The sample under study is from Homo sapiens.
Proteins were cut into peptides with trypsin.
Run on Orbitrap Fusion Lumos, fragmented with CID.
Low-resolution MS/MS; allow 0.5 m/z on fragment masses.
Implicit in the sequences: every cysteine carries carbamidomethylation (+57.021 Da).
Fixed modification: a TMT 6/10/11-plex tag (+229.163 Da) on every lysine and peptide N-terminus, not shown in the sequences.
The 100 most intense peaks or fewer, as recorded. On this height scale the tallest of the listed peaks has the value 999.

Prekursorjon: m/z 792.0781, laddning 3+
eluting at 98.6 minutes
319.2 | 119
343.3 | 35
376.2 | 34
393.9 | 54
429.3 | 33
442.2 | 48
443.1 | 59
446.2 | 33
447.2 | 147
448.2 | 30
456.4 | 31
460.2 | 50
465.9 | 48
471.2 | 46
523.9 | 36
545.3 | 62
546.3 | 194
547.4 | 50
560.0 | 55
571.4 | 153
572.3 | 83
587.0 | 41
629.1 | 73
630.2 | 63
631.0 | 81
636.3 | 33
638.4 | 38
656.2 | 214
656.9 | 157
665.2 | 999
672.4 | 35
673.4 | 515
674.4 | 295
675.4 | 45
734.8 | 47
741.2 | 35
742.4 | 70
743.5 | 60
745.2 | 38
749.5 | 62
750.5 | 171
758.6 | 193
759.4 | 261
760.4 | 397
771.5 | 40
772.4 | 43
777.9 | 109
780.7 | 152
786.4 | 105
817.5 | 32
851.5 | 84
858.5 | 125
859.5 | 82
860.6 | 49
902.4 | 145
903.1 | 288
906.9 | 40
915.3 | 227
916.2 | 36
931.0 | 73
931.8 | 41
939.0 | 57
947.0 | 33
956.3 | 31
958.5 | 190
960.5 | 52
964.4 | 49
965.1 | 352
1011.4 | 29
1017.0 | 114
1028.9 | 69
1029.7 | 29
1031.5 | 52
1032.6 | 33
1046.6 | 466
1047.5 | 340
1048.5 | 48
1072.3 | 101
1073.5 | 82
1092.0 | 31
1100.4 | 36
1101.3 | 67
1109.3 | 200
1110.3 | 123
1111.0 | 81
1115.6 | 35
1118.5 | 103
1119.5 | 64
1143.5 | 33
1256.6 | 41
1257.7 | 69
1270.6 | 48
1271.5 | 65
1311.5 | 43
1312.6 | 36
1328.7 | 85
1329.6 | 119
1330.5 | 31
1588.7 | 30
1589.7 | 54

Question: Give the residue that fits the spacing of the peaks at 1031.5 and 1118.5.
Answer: A residue mass of 87.0, that of serine (S), matches the observed gap of 87.0.

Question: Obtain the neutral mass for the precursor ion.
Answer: 2373.212 Da [(m/z − 1.00728) × 3].

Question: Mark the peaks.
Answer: 319.2 [y3]; 446.2 [b2]; 447.2 [y4]; 448.2 [y4 iso1]; 545.3 [b3]; 546.3 [y5]; 547.4 [y5 iso1]; 560.0 [y10++]; 665.2 [y12++]; 672.4 [b10++]; 673.4 [b4]; 674.4 [y6]; 675.4 [y6 iso1]; 786.4 [b5]; 902.4 [y8]; 915.3 [b14++ or y16++]; 965.1 [y17++]; 1031.5 [y9]; 1032.6 [y9 iso1]; 1046.6 [b7]; 1047.5 [b7 iso1]; 1072.3 [b17++]; 1118.5 [y10]; 1119.5 [y10 iso1]; 1256.6 [b9]; 1328.7 [y12]; 1588.7 [y14]

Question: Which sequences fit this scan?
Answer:
1. SEVQIPYPLSENNQVQSGR (prob. 0.99)

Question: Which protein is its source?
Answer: Squalene monooxygenase (SQLE, Q14534), residues 204 to 222.

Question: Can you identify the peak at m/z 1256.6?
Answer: m/z 1256.6 is labelled b9, which refers to the first 9 residues (SEVQIPYPL), charge 1+.

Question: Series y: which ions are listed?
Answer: y3, y4, y5, y6, y8, y9, y10, y12, y14 and y17.